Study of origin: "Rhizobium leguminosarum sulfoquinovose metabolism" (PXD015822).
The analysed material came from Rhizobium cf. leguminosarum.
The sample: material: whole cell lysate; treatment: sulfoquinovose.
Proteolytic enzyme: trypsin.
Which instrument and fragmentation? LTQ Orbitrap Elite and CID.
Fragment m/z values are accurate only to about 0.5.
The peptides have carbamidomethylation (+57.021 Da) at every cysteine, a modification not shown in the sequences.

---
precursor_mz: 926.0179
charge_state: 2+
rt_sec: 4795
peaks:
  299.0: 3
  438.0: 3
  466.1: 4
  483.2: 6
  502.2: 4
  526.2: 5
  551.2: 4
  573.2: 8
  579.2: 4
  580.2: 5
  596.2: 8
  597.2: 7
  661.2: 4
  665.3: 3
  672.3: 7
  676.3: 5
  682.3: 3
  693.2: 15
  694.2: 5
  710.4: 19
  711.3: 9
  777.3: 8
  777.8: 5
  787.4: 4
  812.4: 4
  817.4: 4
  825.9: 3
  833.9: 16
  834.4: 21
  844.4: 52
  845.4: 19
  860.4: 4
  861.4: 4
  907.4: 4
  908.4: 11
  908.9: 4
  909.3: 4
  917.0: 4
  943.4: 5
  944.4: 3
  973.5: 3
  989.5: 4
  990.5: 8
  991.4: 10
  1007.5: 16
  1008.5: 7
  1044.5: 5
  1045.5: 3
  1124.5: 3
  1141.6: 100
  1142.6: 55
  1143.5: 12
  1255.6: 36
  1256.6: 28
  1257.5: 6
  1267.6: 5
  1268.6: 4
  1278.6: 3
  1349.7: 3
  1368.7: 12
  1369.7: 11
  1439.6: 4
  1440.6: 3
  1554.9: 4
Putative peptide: IAIGQLNPTVGDVAGNLAK, probability 0.99
Chemical formula: C81H139N23O26
Explained intensity: 78%
Bonds covered: 12 of 18
Observed mass: 1850.021 Da
What each peak is: y5 at 502.2, y6 at 573.2, y7 at 672.3, y8 at 787.4, y9 at 844.4, y10 at 943.4, y11 at 1044.5, y12 at 1141.6, y13 at 1255.6, y14 at 1368.7, y16^2 at 777.3, y17^2 at 834.4, b5 at 483.2, b6 at 596.2, b7 at 710.4, b9 at 908.4, b10 at 1007.5, b13 at 1278.6, b14 at 1349.7, y12-NH3 at 1124.5, b5-NH3 at 466.1, b6-NH3 at 579.2, b7-NH3 at 693.2, b10-H2O at 989.5, b10-NH3 at 990.5, a7 at 682.3, precursor-H2O^2 at 917.0, b7-NH3 iso1 at 694.2, b7 iso1 at 711.3, y9 iso1 at 845.4, y10 iso1 at 944.4, b10 iso1 at 1008.5, y11 iso1 at 1045.5, y12 iso1 at 1142.6, y13 iso1 at 1256.6, y14 iso1 at 1369.7